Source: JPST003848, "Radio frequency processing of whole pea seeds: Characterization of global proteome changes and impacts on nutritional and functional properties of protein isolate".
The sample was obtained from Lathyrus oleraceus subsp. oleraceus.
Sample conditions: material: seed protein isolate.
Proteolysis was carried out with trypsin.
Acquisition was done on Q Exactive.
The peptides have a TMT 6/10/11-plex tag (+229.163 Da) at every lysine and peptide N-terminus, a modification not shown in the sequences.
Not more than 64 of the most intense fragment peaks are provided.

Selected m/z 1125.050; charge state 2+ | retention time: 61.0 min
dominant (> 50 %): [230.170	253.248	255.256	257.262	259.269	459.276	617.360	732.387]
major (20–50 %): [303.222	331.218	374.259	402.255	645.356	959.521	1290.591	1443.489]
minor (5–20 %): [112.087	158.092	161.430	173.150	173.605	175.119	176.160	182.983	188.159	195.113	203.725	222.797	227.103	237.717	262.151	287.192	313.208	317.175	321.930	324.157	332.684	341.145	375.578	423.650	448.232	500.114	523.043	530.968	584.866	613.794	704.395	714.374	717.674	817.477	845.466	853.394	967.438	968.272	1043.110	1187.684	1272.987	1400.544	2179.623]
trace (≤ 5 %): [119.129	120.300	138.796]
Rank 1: TAGWSLNPPENYNQWSR
Conf.: very high
PTMs: only the fixed ones | Elemental formula: C98[13C]4H146N27[15N]O30 | Monoisotopic mass: 2248.0864 Da | Intensity explained: 50% | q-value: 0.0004 | Protein match: Phytocyanin domain-containing protein (KIW84_044265, A0A9D4XKN2) | Residues: 27-43 | Protein's organism: Pisum sativum | Residues the ladder does not order: P8-E10, Y12-Q14
Assigned peaks:
459.276,b3+
732.387,b5+
617.360,a4+
230.170,intact tag
1290.591,y10+
331.218,b1+
402.255,b2+
645.356,b4+
303.222,a1+
959.521,b7+
374.259,a2+
714.374,b5-H2O+
175.119,y1+
817.477,a6+
341.145,internal PEN
967.438,y7+
704.395,a5+
845.466,b6+
853.394,y6+
448.232,y3+
324.157,internal PPE
262.151,y2+
158.092,y1-NH3+
112.087,imm(R-NH3)